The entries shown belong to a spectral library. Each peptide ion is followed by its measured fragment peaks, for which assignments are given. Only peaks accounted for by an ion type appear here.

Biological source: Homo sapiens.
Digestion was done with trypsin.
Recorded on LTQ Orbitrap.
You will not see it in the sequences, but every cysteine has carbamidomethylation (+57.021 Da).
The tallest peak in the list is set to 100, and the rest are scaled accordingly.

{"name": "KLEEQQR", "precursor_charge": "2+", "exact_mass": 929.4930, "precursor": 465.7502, "peak_mz": [86.099,157.109,286.150,303.182,414.202,431.236,457.243,542.259,543.255,560.279,671.302,689.314,785.373,802.401], "I": [1,1,3,2,2,7,6,2,1,20,12,92,3,100], "label": ["Imm-L/I","y1-H2O","y2-NH3","y2","y3-NH3","y3","prec-NH3²⁺","y4-H2O","y4-NH3","y4","y5-H2O","y5","y6-NH3","y6"]}
Probability: 0.99